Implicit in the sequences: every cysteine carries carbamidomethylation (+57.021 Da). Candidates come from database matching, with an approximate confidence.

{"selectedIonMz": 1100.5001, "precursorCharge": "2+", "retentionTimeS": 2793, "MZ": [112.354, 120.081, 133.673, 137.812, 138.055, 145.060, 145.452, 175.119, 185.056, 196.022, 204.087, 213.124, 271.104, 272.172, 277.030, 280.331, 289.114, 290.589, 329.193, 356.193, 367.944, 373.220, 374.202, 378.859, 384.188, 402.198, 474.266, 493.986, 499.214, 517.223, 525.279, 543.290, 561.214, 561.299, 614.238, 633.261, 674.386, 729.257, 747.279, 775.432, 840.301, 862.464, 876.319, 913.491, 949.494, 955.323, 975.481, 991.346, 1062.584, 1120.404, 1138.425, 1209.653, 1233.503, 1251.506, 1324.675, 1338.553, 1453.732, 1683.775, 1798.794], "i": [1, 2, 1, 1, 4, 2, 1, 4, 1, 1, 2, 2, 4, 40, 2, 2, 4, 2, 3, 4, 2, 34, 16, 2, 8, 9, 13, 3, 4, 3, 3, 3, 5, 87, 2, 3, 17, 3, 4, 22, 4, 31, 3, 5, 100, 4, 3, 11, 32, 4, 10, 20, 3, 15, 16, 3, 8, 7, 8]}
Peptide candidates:
  SGSGIDDDEDFISSTISTTPR (prob. 99%)
Elemental formula: C90H142N24O40; Share of listed intensity explained: 91%; Bond coverage: 17 of 20; Protein's organism: Homo sapiens; Measured neutral mass: 2198.986 Da; Order not fixed by the main ion series: S1-G2, S3-G4
Peak annotations: F immonium at 120.081 | b2+ at 145.060 | y1+ at 175.119 | b4-H2O+ at 271.104 | y2+ at 272.172 | b4+ at 289.114 | y3-NH3+ at 356.193 | y3+ at 373.220 | a5+ at 374.202 | b5-H2O+ at 384.188 | b5+ at 402.198 | y4+ at 474.266 | b6-H2O+ at 499.214 | b6+ at 517.223 | y5-H2O+ at 543.290 | y5+ at 561.299 | b7-H2O+ at 614.238 | y6+ at 674.386 | b8-H2O+ at 729.257 | b8+ at 747.279 | y7+ at 775.432 | y8+ at 862.464 | b9+ at 876.319 | y9+ at 949.494 | b10+ at 991.346 | y10+ at 1062.584 | b11-H2O+ at 1120.404 | b11+ at 1138.425 | y11+ at 1209.653 | b12-H2O+ at 1233.503 | b12+ at 1251.506 | y12+ at 1324.675 | b13+ at 1338.553 | y13+ at 1453.732 | y15+ at 1683.775 | y16+ at 1798.794

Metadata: The sample was obtained from Homo sapiens. Fragmentation by HCD.